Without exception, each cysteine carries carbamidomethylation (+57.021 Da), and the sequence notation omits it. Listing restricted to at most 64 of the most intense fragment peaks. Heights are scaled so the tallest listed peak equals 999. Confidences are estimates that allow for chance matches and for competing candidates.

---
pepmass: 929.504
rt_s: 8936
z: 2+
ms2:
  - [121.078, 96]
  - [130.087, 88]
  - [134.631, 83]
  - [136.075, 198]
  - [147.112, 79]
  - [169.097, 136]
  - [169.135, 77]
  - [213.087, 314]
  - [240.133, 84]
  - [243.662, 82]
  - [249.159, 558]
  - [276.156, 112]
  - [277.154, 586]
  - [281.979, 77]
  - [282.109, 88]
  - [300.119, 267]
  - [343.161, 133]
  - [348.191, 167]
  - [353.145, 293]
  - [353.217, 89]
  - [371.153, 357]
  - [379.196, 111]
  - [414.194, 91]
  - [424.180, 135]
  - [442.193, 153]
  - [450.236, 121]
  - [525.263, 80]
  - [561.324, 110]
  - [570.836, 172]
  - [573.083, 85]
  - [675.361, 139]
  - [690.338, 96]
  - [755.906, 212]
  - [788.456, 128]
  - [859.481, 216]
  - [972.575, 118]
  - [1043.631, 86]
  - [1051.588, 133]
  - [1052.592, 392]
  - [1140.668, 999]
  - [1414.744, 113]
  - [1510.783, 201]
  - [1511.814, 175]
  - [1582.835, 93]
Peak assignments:
147.112 → y1
276.156 → y2
561.324 → y5
675.361 → y6
788.456 → y7
859.481 → y8
972.575 → y9
1140.668 → y11
570.836 → y11 2+
1510.783 → y15
755.906 → y15 2+
277.154 → b2
348.191 → b3
1582.835 → b16
130.087 → y1-NH3
249.159 → a2
169.097 → int. AP
213.087 → int. PD
240.133 → int. APA
282.109 → int. PDS-H2O
300.119 → int. PDS
353.217 → int. APAL
371.153 → int. APDS
136.075 → Y immonium
Top hit: LYAPDSAPALAINATIEK, probability 0.65; alternatively LYAPDSAPALALNATIEK, probability 0.35
These differ only by I and L, which have the same mass.
Neutral mass: 1856.993 Da

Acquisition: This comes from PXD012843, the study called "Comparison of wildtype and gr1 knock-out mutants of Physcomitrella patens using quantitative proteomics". Sample species: Physcomitrium patens. Sample details: material: protonema; treatment: low light; mixed genotypes: wild type background (plastid roGFP2 sensor line) and gr1 knockout. The proteins were cleaved with trypsin. Fragmentation by HCD; spectra measured on Q Exactive.